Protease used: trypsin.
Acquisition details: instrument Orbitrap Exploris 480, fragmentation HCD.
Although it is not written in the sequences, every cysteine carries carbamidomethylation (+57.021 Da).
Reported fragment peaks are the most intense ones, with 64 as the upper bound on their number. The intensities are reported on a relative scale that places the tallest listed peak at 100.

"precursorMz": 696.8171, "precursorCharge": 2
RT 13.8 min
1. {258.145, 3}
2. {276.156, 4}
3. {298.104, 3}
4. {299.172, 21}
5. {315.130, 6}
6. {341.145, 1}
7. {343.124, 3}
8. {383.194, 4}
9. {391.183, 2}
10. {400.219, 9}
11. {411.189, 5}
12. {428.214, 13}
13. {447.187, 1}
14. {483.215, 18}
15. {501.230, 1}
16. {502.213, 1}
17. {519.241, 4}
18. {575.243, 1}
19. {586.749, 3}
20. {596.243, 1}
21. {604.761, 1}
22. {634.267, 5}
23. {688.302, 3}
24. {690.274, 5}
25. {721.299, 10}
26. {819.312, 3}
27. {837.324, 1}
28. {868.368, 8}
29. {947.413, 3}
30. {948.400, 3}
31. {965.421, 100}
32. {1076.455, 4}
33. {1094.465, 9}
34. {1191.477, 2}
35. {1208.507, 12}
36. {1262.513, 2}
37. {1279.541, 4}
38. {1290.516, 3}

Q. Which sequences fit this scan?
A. LANEPFSDQDEK, 99%

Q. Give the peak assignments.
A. 258.145 = y2-H2O, 276.156 = y2, 299.172 = b3, 315.130 = internal ANE, 341.145 = internal NEP, 391.183 = y3, 400.219 = a4, 411.189 = b4-NH3, 428.214 = b4, 447.187 = internal PFSD, 483.215 = y8 2+, 501.230 = y4-H2O, 502.213 = y4-NH3, 519.241 = y4, 575.243 = internal PFSDQ, 596.243 = y10-NH3 2+, 604.761 = y10 2+, 634.267 = y5, 688.302 = precursor-NH3 2+, 690.274 = internal PFSDQD, 721.299 = y6, 868.368 = y7, 947.413 = y8-H2O, 948.400 = y8-NH3, 965.421 = y8, 1076.455 = y9-H2O, 1094.465 = y9, 1191.477 = y10-NH3, 1208.507 = y10, 1262.513 = y11-NH3, 1279.541 = y11

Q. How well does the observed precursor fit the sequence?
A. With a calculated m/z of 696.8175, the error comes to -0.6 ppm.

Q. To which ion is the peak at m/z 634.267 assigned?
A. For m/z 634.267, the assignment is y5: the last 5 residues (DQDEK), charge 1+.

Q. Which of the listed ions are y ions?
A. y2, y3, y4, y5, y6, y7, y8, y9, y10 and y11.